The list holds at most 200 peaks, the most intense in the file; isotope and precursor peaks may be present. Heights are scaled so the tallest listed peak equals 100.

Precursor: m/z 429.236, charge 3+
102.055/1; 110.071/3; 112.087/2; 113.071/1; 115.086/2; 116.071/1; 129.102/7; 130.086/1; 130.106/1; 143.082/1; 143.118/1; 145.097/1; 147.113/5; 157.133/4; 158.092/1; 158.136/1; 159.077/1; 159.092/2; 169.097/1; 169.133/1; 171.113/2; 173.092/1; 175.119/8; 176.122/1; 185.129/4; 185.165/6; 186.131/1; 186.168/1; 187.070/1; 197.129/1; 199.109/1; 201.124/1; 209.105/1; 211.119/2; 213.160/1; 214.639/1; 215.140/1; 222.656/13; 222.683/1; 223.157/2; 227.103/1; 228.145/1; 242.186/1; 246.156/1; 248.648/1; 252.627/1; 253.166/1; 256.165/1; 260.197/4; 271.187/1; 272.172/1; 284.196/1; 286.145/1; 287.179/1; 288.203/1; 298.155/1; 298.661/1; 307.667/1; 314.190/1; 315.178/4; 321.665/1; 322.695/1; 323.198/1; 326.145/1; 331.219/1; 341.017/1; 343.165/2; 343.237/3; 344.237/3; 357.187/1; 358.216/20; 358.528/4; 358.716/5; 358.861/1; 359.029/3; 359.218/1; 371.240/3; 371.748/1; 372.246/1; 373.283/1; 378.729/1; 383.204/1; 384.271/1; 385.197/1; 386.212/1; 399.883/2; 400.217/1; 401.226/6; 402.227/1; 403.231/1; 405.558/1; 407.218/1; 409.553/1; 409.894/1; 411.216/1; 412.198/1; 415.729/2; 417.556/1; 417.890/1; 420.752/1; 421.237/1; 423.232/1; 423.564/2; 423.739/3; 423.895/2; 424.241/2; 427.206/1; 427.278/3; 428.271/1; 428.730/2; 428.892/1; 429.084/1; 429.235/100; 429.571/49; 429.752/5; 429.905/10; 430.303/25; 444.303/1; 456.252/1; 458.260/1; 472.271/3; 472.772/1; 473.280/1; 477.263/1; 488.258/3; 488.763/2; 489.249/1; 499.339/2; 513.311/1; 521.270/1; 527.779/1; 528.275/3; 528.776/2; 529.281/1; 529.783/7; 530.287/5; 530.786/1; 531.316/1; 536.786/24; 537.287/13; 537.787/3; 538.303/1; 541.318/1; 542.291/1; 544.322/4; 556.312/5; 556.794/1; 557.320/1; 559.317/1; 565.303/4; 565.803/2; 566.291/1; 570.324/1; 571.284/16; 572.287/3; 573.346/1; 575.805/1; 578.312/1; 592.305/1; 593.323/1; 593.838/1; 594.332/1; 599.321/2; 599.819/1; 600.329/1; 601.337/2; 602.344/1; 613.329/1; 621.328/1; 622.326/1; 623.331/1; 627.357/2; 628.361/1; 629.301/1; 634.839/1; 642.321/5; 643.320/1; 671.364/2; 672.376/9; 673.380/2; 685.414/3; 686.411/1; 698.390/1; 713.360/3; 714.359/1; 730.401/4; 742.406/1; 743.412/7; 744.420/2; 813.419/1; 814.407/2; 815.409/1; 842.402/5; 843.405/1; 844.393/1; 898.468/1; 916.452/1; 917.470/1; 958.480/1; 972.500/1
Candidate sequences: {"ARDLDAAEIRR": "99%"}
Modified residues: none
Matched intensity: 54%
Cleavages seen: 10 of 10
Source protein: Isoleucine--tRNA ligase (ileS, B2UM84)
Protein positions: 116-126
Observed mass: 1284.686 Da
Order not shown by the fragments: none
Explained peaks: 429.24 precursor^3; 429.57 precursor^3 M+1; 358.22 y6^2; 571.28 b5; 222.66 y3^2; 429.91 precursor^3 M+2; 175.12 y1; 529.78 y9^2; 642.32 b6; 358.72 y6^2 M+1; 530.29 y9^2 M+1; 842.40 b8; 315.18 a3; 472.27 y8^2; 572.29 b5 M+1; 713.36 b7; 427.28 y3-17; 423.56 precursor-17^3; 211.12 b2-17; 423.90 precursor-17^3 M+1; 112.09 immonium R-17; 814.41 a8; 223.16 y3^2 M+1; 627.36 y5-17; 115.09 int(AA-28); 599.32 y10-17^2; 415.73 y7^2; 843.41 b8 M+1; 643.32 b6 M+1; 102.06 immonium E; 314.19 y2-17; 472.77 y8^2 M+1; 322.70 y5^2; 456.25 b4; 423.23 precursor-18^3; 628.36 y5-17 M+1; 573.35 y4; 143.08 int(AA); 521.27 y9-17^2; 405.56 y10^3; 714.36 b7 M+1; 286.15 b5^2; 228.15 b2; 599.82 y10-17^2 M+1; 326.15 b3-17; 698.39 y6-17; 444.30 y3; 331.22 y2; 187.07 int(DA); 323.20 y5^2 M+1; 158.09 y1-17; 287.18 y4^2; 176.12 y1 M+1; 813.42 y7-17; 530.79 y9^2 M+2; 159.08 int(DA-28); 321.67 b6^2; 357.19 b7^2; 359.22 y6^2 M+2; 815.41 a8 M+1; 407.22 y7-17^2
Probable second peptide in the scan: IAAAADPVK/2 at m/z 428.25, with 147.11 y1; 185.13 b2; 256.17 b3; 343.24 y3; 458.26 y4; 742.41 y8

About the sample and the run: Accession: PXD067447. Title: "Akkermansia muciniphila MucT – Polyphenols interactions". Sample: Akkermansia muciniphila ATCC BAA-835. Experimental condition: strain: MucT (ATCC BAA-835); material: cells; medium: basal medium; treatment: vehicle control; time: 12 h. The protein sample was treated with trypsin for digestion. The mass spectrometer used was Orbitrap Exploris 480, with HCD as the fragmentation method.